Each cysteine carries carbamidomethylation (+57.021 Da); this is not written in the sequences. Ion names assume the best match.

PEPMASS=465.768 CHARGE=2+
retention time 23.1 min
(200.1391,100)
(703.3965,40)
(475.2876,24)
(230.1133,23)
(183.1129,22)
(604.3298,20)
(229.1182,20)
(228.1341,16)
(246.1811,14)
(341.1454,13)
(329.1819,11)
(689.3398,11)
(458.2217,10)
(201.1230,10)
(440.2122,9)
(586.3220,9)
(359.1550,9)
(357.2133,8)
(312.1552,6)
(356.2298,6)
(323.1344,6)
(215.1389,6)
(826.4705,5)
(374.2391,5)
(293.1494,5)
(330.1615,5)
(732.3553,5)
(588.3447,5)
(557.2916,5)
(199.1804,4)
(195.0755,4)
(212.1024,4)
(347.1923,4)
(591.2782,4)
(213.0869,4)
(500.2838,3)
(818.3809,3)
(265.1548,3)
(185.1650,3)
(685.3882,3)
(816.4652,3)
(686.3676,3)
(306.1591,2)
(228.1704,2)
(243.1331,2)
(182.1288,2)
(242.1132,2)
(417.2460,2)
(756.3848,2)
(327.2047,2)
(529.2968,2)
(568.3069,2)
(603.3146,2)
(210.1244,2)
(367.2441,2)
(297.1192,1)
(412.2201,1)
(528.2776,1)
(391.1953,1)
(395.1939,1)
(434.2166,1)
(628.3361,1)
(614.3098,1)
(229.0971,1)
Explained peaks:
mz,ion
246.1811,y2 +VK
374.2391,y3 +Q
475.2876,y4 +T
604.3298,y5 +E
703.3965,y6 +V
228.1341,b2 +NI
327.2047,b3 +V
557.2916,b5 +ET
228.1704,y2-H2O
356.2298,y3-H2O
357.2133,y3-NH3
586.3220,y5-H2O
685.3882,y6-H2O
686.3676,y6-NH3
210.1244,b2-H2O
200.1391,a2
529.2968,a5
201.1230,int(VE-CO)
212.1024,int(TQ-H2O)
229.1182,int(VE)
230.1133,int(TQ)
329.1819,int(TQV)
341.1454,int(ETQ-H2O)
359.1550,int(ETQ)
458.2217,int(VETQ)
Possible sequences:
1. NIVETQVK [99%]
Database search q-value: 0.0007
Species: Leishmania mexicana
Observed mass: 929.521 Da

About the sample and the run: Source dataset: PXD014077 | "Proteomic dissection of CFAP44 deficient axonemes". Sample: Leishmania mexicana MHOM/GT/2001/U1103. Sample conditions: strain: MHOM/GT/2001/U1103 Cas9 T7; material: flagellar skeletons (axonemes) of promastigotes; genotype: parental (Cas9 T7); extract: detergent- and salt-insoluble flagellar skeleton fraction. Protein cleavage by trypsin. Mass spectrometer Q Exactive, fragmentation HCD.